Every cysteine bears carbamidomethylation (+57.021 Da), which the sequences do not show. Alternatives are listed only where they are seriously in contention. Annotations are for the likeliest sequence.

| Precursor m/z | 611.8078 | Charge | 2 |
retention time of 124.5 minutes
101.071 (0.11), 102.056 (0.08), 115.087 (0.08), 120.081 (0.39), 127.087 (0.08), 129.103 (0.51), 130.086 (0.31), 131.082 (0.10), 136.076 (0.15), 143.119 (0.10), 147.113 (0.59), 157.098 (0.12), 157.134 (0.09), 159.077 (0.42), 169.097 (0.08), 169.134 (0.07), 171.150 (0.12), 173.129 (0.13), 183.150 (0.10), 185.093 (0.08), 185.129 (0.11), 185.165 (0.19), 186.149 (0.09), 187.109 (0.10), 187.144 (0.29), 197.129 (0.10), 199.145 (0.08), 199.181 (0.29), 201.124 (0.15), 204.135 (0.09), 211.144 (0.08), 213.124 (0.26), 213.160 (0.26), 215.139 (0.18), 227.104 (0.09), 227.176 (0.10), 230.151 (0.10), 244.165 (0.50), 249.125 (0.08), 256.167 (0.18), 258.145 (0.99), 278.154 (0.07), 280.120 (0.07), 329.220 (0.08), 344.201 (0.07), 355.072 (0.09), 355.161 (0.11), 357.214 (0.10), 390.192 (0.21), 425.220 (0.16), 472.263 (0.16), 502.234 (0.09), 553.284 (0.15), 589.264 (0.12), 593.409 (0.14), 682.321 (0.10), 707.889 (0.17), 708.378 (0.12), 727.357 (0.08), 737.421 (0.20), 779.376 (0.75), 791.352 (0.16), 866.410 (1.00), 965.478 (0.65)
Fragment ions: 147.113 is y1 | 278.154 is y2 | 425.220 is y3 | 553.284 is y4 | 682.321 is y5 | 779.376 is y6 | 390.192 is y6++ | 866.410 is y7 | 965.478 is y8 | 159.077 is b2 | 258.145 is b3 | 357.214 is b4 | 129.103 is y1-H2O | 130.086 is y1-NH3 | 131.082 is a2 | 230.151 is a3 | 329.220 is a4 | 157.098 is int(GV) | 169.097 is int(VS-H2O) | 171.150 is int(VV-CO) | 185.093 is int(SP) | 187.109 is int(VS) | 199.145 is int(VV) | 227.104 is int(PE) | 256.167 is int(GVV) | 355.161 is int(PEQ) | 502.234 is int(PEQF) | 101.071 is imm Q | 102.056 is imm E | 120.081 is imm F
Candidates:
1) TGVVSPEQFMK (0.90)
Modified residues: none | Calculated monoisotopic mass: 1221.6064 Da | Precursor mass error: -4.3 ppm | Precursor neutral mass: 1221.601 Da

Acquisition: The sample was prepared from Homo sapiens. Sample details: method: Q Exactive, LC-MS/MS. Fragmentation method: HCD.